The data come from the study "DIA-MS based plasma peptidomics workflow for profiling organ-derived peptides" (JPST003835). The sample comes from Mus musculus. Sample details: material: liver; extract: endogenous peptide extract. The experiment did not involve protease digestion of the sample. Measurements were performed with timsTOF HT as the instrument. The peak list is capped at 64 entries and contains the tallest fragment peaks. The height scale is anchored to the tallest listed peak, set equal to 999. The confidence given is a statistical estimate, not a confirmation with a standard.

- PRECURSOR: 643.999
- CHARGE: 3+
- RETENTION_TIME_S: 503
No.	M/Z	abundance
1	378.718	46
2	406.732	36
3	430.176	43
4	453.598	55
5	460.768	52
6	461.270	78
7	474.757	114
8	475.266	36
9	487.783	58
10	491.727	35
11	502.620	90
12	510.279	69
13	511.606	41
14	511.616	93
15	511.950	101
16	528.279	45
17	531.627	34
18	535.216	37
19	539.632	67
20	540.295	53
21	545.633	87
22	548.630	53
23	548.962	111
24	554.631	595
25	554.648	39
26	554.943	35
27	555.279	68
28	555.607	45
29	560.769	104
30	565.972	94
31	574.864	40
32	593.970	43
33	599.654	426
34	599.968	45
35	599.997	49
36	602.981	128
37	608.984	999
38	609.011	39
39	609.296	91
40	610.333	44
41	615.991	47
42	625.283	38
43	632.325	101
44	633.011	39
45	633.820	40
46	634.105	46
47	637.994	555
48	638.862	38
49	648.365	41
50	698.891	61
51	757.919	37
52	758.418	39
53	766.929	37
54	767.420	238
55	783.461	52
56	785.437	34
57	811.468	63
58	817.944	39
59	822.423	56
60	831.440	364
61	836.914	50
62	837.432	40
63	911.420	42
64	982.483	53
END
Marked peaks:
474.757: b7++
491.727: y8++
510.279: b8++
535.216: y4+
625.283: y10-NH3++
637.994: p-H2O+++
638.862: b10-H2O++
757.919: b12-H2O++
758.418: b12-H2O++ iso1
766.929: b12++
783.461: a6+
811.468: b6+
822.423: b13-H2O++
831.440: b13++
836.914: y13++
911.420: y7+
Putative IDs:
#1 EKLRHFHAKFTHEYS: very strong
Modified residues: none
Formula: C89H128N26O23
Monoisotopic mass: 1928.9646 Da
Explained intensity: 25%
Cleavages seen: 7 of 14
Protein's organism: Mus musculus
Neutral mass: 1928.975 Da
Residues the ladder does not order: E1-K2, L3-F6, K9-T11, Y14-S15